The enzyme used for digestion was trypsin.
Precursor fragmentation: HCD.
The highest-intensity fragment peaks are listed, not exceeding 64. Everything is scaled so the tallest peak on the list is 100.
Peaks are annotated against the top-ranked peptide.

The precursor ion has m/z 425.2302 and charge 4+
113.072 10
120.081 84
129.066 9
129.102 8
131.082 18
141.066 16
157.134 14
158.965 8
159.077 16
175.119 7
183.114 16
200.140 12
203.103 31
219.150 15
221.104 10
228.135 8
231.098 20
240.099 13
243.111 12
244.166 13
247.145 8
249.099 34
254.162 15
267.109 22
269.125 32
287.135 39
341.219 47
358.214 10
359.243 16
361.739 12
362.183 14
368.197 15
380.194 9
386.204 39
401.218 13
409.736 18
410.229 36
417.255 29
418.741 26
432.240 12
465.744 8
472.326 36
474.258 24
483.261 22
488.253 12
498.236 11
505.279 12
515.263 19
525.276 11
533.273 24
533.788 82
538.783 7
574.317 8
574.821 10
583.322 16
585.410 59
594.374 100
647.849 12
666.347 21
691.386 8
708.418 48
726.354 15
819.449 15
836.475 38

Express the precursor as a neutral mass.
The value is 1696.892 Da, the product of (m/z − 1.00728) and 4.

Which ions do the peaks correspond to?
y5 594.37
imm. F 120.08
y9(2+) 533.79
y6 708.42
y3 341.22
b3 287.14
b4 386.20
y7 836.48
y7-NH3(2+) 410.23
b3-H2O 269.13
internal TE-CO 203.10
y7(2+) 418.74
y8-H2O(2+) 474.26
b5 533.27
y8(2+) 483.26
internal TE 231.10
b5-H2O 515.26
a2 131.08
y10(2+) 583.32
b2 159.08
b2-H2O 141.07
internal PR 254.16
y7-NH3 819.45
b4-H2O 368.20
internal VF-CO 219.15
y2 244.17
internal QN 243.11
a5 505.28
internal QV-CO 200.14
y11-H2O(2+) 647.85
y9-NH3(2+) 525.28
y10-H2O(2+)+i 574.82
internal VF 247.15
y6-NH3 691.39
internal QV 228.14
y10-H2O(2+) 574.32
y1-H2O 129.10

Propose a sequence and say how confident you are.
{"GTQVFVTEQNPRPPK": "99%"}

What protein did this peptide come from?
Signal-regulatory protein delta (SIRPD, Q9H106), residues 134 to 148.

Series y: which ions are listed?
y2, y3, y5, y6, y7, y8, y9 and y10.